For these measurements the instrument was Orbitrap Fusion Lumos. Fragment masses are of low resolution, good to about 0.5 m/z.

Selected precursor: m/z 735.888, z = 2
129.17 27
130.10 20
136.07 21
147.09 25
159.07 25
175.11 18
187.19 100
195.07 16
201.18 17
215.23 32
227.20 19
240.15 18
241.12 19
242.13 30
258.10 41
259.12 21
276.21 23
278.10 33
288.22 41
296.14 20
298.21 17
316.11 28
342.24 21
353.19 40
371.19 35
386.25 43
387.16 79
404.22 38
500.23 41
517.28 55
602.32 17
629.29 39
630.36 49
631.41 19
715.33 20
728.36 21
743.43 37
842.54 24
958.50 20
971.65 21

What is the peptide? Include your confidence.
[Gln->pyro-Glu]-QTTGEEVLLIQEK [0.99]

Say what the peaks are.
{"y1-H2O": 129.17, "y1": 147.09, "b2-H2O": 195.07, "y2": 276.21, "b3-H2O": 296.14, "b4-H2O": 353.19, "b4": 371.19, "y3-H2O": 386.25, "y3-NH3": 387.16, "y3": 404.22, "b5": 500.23, "y4": 517.28, "b6": 629.29, "y5": 630.36, "y5 isotope": 631.41, "b7": 728.36, "y6": 743.43, "y7": 842.54, "y8": 971.65}

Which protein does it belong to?
Microtubule-actin cross-linking factor 1, isoforms 6/7 (Macf1, Q69ZZ9), residues 1445 to 1457.

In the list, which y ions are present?
y1, y2, y3, y4, y5, y6, y7 and y8.